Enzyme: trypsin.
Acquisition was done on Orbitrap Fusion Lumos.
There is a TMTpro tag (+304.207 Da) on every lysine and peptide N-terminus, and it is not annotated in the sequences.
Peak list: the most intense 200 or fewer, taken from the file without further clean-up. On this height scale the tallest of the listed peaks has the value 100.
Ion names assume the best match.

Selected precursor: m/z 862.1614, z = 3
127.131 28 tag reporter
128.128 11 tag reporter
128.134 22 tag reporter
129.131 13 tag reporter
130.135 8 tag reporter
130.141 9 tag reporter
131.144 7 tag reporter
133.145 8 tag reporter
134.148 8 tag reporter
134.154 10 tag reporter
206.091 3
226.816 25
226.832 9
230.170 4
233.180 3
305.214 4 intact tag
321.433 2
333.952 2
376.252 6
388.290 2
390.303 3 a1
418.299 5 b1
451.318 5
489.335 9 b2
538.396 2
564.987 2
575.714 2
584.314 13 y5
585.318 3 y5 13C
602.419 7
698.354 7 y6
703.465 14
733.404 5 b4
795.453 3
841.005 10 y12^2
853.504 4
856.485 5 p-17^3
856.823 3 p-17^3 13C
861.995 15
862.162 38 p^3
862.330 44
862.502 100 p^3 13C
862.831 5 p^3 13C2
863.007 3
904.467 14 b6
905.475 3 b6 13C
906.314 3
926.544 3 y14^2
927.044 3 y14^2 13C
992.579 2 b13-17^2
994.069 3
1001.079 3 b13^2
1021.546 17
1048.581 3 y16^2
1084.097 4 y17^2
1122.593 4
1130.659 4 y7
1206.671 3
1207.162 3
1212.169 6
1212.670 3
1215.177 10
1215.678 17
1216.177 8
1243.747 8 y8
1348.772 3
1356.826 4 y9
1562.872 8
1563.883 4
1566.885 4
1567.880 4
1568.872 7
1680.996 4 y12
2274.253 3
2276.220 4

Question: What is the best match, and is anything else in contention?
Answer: {"IAEDGNPQVLIKNPPSQR": 0.99}